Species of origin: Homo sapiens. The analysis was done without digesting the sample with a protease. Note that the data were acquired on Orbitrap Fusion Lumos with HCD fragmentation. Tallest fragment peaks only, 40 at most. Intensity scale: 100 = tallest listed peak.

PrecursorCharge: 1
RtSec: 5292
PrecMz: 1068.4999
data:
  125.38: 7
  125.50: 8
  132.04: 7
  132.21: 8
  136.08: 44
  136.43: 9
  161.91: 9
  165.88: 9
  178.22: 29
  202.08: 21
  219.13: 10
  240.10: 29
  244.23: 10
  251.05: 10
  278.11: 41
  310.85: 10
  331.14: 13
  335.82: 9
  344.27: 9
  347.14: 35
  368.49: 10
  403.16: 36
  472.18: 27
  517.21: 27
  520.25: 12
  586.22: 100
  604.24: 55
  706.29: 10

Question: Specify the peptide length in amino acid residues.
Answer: Number of residues: 9.

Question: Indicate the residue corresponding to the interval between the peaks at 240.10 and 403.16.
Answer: It works out to 163.06, which fits tyrosine (Y) (residue mass 163.06).

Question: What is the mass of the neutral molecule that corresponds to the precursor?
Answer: 1067.493 Da, which is the difference m/z − 1.00728 multiplied by 1.

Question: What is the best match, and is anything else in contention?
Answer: [-17.0265]-QQYNSFVSL
How sure: 99%

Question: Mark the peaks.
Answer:
  136.08 immonium Y
  202.08 internal NS
  219.13 y2+
  240.10 b2+
  278.11 internal YN
  403.16 b3+
  517.21 b4+
  586.22 b5-H2O+
  604.24 b5+